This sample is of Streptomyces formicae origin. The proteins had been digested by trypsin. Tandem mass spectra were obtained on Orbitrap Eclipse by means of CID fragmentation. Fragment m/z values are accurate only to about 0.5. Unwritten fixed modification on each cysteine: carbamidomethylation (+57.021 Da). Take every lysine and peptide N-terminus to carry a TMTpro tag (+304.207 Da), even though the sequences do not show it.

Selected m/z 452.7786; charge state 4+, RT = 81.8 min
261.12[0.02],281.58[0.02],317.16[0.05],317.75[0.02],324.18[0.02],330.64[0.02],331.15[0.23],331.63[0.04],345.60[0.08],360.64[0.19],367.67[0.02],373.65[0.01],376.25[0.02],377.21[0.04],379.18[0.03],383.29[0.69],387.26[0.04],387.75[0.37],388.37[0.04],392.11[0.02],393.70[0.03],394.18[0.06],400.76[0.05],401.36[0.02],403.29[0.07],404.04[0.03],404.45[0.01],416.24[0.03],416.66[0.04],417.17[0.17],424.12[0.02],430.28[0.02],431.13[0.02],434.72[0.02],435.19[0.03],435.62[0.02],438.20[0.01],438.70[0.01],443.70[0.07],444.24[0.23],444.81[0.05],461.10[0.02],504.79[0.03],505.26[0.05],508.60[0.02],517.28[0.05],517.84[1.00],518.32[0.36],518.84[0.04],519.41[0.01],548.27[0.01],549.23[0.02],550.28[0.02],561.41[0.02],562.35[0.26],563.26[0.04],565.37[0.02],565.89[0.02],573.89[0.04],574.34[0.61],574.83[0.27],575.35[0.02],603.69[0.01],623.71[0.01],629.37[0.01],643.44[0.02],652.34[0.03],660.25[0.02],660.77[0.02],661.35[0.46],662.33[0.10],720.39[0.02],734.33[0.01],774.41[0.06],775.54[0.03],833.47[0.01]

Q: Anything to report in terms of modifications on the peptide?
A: Modifications to report: none.

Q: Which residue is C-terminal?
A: K (lysine).

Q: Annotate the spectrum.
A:
mz,ion
444.24,y5(2+)
517.84,y6(2+) +F
574.34,y7(2+) +L
383.29,y7(3+)
652.34,y9(2+) +GV
376.25,b1 +A
505.26,b2 +E
562.35,b3 +G
661.35,b4 +V
331.15,b4(2+)
774.41,b5 +L
387.75,b5(2+)
563.26,b3 13C
662.33,b4 13C
775.54,b5 13C

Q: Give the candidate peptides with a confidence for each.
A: AEGVLFSVHLK (secure)